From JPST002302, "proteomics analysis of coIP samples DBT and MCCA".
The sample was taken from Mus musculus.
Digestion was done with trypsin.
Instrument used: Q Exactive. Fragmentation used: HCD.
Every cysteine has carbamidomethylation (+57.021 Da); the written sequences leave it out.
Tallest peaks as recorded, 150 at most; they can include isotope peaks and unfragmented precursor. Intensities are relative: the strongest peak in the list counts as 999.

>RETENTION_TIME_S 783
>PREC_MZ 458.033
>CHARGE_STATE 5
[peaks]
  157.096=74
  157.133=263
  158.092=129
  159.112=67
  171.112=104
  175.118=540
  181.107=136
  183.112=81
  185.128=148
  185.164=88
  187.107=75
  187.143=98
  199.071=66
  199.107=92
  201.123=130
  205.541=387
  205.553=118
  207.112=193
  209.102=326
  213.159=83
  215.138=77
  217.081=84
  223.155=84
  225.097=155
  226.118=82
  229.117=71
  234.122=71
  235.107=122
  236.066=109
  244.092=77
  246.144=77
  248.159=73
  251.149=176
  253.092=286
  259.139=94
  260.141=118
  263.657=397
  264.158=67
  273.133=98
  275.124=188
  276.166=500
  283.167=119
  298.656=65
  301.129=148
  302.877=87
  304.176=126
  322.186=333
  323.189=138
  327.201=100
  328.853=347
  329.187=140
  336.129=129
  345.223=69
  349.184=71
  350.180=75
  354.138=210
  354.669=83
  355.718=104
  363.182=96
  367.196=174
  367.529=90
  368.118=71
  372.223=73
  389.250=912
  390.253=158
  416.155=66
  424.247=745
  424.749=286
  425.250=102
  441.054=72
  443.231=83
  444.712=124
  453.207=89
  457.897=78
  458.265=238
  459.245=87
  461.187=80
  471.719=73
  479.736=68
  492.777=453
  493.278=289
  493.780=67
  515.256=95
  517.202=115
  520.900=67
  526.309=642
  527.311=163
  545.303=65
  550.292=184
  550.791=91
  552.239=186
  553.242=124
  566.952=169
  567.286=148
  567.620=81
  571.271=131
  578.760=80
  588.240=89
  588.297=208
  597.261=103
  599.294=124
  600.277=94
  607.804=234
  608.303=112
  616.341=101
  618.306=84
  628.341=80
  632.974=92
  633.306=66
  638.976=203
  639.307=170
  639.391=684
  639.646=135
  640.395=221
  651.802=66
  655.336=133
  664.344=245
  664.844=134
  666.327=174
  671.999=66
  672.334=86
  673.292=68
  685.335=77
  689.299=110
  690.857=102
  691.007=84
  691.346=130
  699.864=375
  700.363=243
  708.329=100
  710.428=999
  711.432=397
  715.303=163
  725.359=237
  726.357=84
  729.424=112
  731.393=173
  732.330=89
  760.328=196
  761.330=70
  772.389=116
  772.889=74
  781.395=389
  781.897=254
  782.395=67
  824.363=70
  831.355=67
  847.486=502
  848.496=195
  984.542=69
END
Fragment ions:
  175.118 y1+ +R
  276.166 y2+ +T
  389.250 y3+ +L
  526.309 y4+ +H
  263.657 y4++
  639.391 y5+ +L
  710.428 y6+ +A
  355.718 y6++
  847.486 y7+ +H
  424.247 y7++
  283.167 y7+++
  984.542 y8+ +H
  492.777 y8++
  328.853 y8+++
  550.292 y9++ +D
  367.196 y9+++
  607.804 y10++ +D
  664.344 y11++ +L
  443.231 y11+++
  699.864 y12++ +A
  781.395 y13++ +Y
  566.952 y14+++ +H
  638.976 y16+++ +TD
  671.999 y17+++ +V
  691.007 y18+++ +G
  372.223 b4+
  588.297 b6+ +TD
  725.359 b7+ +H
  363.182 b7++
  444.712 b8++ +Y
  651.802 b12++
  158.092 y1-NH3+
  259.139 y2-NH3+
  599.294 y10-NH3++
  655.336 y11-H2O++
  690.857 y12-H2O++
  691.346 y12-NH3++
  772.389 y13-H2O++
  199.107 b2-NH3+
  571.271 b6-NH3+
  708.329 b7-NH3+
  354.669 b7-NH3++
  471.719 b9-NH3++
  157.096 internal GV
  157.133 internal AL-CO
  181.107 internal HA-CO
  183.112 internal VT-H2O
  185.128 internal AL
  187.143 internal LT-CO
  199.071 internal TD-H2O
  201.123 internal VT
  207.112 internal YA-CO
  209.102 internal HA
  215.138 internal LT
  217.081 internal TD
  223.155 internal LH-CO
  225.097 internal DH-CO
  229.117 internal LD
  235.107 internal YA
  251.149 internal LH
  253.092 internal DH
  273.133 internal HY-CO
  275.124 internal HH
  301.129 internal HY
  322.186 internal HAL
  336.129 internal TDH-H2O
  354.138 internal TDH
  368.118 internal DDH
  416.155 internal DHY
  453.207 internal VTDH
  459.245 internal HHAL
  461.187 internal DHHA
  517.202 internal TDHY
  264.158 y4++ 13C
  323.189 internal HAL 13C
  329.187 y8+++ 13C
  367.529 y9+++ 13C
  390.253 y3+ 13C
  424.749 y7++ 13C
  425.250 y7++ 13C2
  493.278 y8++ 13C
  493.780 y8++ 13C2
  527.311 y4+ 13C
  550.791 y9++ 13C
  567.286 y14+++ 13C
  567.620 y14+++ 13C2
  608.303 y10++ 13C
  639.307 y16+++ 13C
  639.646 y16+++ 13C2
  640.395 y5+ 13C
  664.844 y11++ 13C
  672.334 y17+++ 13C
  700.363 y12++ 13C
  711.432 y6+ 13C
  726.357 b7+ 13C
  772.889 y13-H2O++ 13C
  781.897 y13++ 13C
  782.395 y13++ 13C2
  848.496 y7+ 13C
Best match: KSGVTDHYALDDHHALHLTR
Reliability: 0.99
Modifications: none
Matched intensity: 79%
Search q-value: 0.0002
Observed mass: 2285.129 Da